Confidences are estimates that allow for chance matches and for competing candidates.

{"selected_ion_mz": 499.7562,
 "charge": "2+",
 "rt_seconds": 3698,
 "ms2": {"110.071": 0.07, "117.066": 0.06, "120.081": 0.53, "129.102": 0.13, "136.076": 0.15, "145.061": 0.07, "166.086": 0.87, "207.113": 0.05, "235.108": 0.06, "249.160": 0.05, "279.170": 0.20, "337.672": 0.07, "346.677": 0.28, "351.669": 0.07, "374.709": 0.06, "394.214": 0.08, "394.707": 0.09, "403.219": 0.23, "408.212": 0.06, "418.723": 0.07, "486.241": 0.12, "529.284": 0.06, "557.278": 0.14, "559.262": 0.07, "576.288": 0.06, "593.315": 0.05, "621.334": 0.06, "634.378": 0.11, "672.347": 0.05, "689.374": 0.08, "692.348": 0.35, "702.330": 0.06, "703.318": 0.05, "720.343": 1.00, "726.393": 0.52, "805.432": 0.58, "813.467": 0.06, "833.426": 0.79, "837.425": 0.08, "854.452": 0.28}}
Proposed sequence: GSQGRAYLF [0.99]
Monoisotopic mass: 997.4981 Da
Share of listed intensity explained: 79%
Observed mass: 997.498 Da
Fragment annotation: y1 at 166.086, y2 at 279.170, y6 at 726.393, y7 at 854.452, b2 at 145.061, b5 at 486.241, b6 at 557.278, b7 at 720.343, b8 at 833.426, y7-NH3 at 837.425, b7-H2O at 702.330, b7-NH3 at 703.318, b7-H2O^2+ at 351.669, b8-H2O^2+ at 408.212, a2 at 117.066, a6 at 529.284, a7 at 692.348, a8 at 805.432, internal AY-CO at 207.113, internal AY at 235.108, F immonium at 120.081, Y immonium at 136.076

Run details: The sample under study is from Homo sapiens. Experimental condition: extract: HLA-I bound peptides (immunoprecipitation). The spectra come from peptides that were not subjected to protease digestion. Fragmentation was carried out by HCD, with Orbitrap Fusion Lumos as the instrument.